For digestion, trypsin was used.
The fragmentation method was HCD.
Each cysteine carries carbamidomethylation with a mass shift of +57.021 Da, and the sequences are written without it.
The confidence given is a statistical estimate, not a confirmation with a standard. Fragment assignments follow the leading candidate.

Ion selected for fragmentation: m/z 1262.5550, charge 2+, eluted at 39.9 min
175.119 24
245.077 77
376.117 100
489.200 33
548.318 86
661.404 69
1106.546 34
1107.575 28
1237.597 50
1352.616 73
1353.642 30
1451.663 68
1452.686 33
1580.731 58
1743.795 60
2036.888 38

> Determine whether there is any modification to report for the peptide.
Nope.

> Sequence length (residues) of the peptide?
20 residues in total.

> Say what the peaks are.
175.12: y1
548.32: y4
661.40: y5
1106.55: y9
1237.60: y10
1352.62: y11
1580.73: y13
1743.80: y14
245.08: b2
376.12: b3
489.20: b4

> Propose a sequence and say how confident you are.
DEMLYEYEVDMNTDDLPYLR
Match confidence: secure, 99%
Next best: none close

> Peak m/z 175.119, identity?
That's y1 at m/z 175.119, in other words the last residue (R), charge 1+.

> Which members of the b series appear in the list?
b2, b3 and b4.